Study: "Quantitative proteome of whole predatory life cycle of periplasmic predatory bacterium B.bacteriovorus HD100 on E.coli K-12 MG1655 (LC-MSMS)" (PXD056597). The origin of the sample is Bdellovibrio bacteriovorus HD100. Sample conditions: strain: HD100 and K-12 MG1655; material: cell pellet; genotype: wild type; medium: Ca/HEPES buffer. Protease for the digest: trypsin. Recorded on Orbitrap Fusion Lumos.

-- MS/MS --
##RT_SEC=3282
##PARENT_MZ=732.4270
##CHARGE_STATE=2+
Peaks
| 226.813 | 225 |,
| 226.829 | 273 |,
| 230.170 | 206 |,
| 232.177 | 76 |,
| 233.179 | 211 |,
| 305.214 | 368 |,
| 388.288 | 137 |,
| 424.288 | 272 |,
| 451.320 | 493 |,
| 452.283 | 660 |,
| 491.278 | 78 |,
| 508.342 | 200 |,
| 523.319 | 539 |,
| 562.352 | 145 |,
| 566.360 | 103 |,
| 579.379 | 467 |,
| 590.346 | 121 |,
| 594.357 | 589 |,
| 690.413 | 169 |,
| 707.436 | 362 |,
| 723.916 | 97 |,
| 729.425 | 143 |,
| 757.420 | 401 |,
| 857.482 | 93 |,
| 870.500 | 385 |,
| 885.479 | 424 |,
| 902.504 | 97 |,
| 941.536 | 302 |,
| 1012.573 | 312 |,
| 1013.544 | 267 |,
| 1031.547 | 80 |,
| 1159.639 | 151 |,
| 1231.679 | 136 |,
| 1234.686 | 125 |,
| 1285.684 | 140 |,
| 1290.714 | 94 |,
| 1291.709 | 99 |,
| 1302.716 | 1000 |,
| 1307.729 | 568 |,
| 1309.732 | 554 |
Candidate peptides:
- (tmtpro)-FAAYQQK(tmtpro), high
Formula: C56[13C]14H108N12[15N]4O17
Mass error: -2.4 ppm
Intensity explained: 59%
Bond coverage: 6 of 6
Organism: Bdellovibrio bacteriovorus
Measured neutral mass: 1462.839 Da
Assigned peaks:
305.214 → intact tag
424.288 → a1
451.320 → y1
452.283 → b1
523.319 → b2
562.352 → y2-NH3
566.360 → a3
579.379 → y2
594.357 → b3
690.413 → y3-NH3
707.436 → y3
723.916 → precursor-NH3 2+
729.425 → a4
757.420 → b4
857.482 → a5
870.500 → y4
885.479 → b5
941.536 → y5
1012.573 → y6
1013.544 → b6